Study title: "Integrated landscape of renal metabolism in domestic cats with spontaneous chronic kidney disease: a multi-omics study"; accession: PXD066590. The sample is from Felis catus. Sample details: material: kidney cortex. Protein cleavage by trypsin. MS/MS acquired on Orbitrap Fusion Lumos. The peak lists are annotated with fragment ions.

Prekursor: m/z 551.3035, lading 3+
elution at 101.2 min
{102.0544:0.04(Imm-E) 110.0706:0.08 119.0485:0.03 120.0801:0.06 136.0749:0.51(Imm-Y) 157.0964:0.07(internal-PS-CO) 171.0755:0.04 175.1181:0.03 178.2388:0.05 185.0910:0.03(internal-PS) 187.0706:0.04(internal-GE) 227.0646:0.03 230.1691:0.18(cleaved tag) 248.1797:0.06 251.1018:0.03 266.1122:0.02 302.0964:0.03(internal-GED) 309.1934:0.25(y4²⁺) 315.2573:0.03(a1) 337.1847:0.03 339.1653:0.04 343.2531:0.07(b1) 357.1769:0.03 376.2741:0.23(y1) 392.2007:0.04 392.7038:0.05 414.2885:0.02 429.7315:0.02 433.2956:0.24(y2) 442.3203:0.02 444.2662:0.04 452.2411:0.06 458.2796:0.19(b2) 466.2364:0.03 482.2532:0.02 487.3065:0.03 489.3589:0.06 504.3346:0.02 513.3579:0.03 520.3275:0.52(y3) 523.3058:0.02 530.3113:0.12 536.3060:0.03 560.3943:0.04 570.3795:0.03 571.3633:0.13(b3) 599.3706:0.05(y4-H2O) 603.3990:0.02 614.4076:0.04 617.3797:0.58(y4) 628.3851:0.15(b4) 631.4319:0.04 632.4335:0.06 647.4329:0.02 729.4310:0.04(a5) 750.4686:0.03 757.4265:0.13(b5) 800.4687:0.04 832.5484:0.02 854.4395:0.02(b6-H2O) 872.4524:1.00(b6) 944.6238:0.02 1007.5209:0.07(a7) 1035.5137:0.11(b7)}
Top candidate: [TMT6plex]-LDLGEDYPSGK[TMT6plex] (0.99)
Intensity explained: 76%; Cleavages seen: 10 of 10; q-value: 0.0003; Protein: RNA helicase (DHX15, A0ABI7YWI5); Taxon: Felis catus; Neutral mass: 1650.889 Da; Residues whose order the peaks leave open: none